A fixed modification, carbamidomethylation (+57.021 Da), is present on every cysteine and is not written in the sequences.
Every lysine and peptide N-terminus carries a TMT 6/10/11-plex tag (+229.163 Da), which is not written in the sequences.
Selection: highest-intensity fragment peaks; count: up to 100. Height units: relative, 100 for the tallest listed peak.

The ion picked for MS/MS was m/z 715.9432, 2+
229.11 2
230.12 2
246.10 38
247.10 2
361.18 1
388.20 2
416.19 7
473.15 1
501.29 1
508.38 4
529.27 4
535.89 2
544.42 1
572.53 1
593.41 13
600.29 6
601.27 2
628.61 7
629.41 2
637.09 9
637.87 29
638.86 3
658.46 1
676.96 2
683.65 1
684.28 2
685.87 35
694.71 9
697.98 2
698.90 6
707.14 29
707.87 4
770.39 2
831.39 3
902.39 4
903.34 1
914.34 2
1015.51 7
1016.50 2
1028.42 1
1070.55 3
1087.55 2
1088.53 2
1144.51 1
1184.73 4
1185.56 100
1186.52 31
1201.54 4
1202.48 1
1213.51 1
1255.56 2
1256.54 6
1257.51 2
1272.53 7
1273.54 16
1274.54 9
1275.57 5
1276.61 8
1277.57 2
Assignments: {"y2": 246.10, "y5": 831.39, "y6": 902.39, "y7": 1015.51, "y7²⁺": 508.38, "b2": 416.19, "b3": 529.27, "b4": 600.29, "b6": 1070.55, "b7": 1185.56, "b7²⁺": 593.41, "b8": 1256.54, "a2": 388.20, "p-H2O²⁺": 707.14, "b4+i": 601.27, "y6+i": 903.34, "y7+i": 1016.50, "b7+i": 1186.52, "b8+i": 1257.51}
Plausible peptides:
1. GELALKDAR: 99%
Modified residues: only the fixed ones
Chemical formula: C57[13C]8H113N15[15N]2O18
Theoretical neutral mass: 1429.8659 Da
Error: +4.2 ppm
Share of listed intensity explained: 58%
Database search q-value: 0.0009
Neutral mass: 1429.872 Da
Residues the ladder does not order: G1-E2, L5-K6

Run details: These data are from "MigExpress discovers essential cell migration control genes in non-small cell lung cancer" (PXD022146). Organism of origin: Homo sapiens. Sample details: material: cultured cells (cell lysate); medium: RPMI with 10% FBS. The enzyme used for digestion was trypsin. MS2 spectra: CID, acquired on Orbitrap Fusion Lumos. Fragment masses are of low resolution, good to about 0.5 m/z.